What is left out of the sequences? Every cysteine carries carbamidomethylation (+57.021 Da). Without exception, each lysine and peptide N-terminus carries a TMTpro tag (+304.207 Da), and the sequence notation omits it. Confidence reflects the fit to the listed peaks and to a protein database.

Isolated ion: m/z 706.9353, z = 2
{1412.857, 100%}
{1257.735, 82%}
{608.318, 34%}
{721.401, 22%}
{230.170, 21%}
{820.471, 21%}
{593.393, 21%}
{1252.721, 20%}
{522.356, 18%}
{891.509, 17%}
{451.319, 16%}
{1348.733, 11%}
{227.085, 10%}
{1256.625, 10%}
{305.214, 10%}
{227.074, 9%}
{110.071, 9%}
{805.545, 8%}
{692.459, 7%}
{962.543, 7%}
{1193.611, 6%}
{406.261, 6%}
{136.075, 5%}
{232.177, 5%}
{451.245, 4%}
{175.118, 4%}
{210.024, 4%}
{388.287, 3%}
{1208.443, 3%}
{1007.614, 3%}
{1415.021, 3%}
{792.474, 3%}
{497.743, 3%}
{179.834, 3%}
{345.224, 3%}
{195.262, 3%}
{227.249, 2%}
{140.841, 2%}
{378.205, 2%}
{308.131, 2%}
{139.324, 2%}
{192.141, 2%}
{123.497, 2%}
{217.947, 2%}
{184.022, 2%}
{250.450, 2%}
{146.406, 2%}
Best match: TSDLVAAK
Chance of being right: 99%
Molecular formula: C50[13C]14H111N11[15N]4O19
Monoisotopic mass: 1411.8532 Da
Mass error: +2.0 ppm
Intensity explained: 54%
Bonds covered: 6 of 7
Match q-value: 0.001
Neutral mass: 1411.856 Da
Residues the ladder does not order: S2-D3
Peak labels: intact tag at 305.214, b1 at 406.261, y1 at 451.319, y2 at 522.356, y3 at 593.393, b3 at 608.318, y4 at 692.459, b4 at 721.401, a5 at 792.474, y5 at 805.545, b5 at 820.471, b6 at 891.509, b7 at 962.543, prec at 1412.857

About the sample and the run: The sample was digested using trypsin. Mass spectrometer used: Orbitrap Exploris 480. Note that fragments of known charge are reported as if singly charged.